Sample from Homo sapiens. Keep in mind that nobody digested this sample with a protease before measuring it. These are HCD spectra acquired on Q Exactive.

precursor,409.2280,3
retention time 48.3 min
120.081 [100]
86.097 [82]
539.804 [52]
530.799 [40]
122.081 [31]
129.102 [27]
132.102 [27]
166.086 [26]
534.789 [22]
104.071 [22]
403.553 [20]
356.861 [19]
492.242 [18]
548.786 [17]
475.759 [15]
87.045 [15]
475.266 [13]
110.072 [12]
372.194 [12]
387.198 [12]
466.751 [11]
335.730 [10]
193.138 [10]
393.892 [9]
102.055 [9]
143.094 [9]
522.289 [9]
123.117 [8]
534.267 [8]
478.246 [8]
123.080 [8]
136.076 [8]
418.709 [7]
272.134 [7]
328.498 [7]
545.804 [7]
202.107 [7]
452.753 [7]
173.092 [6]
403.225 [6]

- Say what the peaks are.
  y1 166.086
b3 387.198
b4 534.267
b7++ 466.751
b8++ 530.799
b8-NH3++ 522.289
precursor-H2O+++ 403.225
precursor-NH3+++ 403.553
imm L/I 86.097
imm E 102.055
imm F 120.081

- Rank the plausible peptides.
  RETFLREKF [high]

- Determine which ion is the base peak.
  At m/z 120.081: imm F, corresponding to the immonium ion of phenylalanine.

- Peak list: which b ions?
  b3, b4, b7 and b8.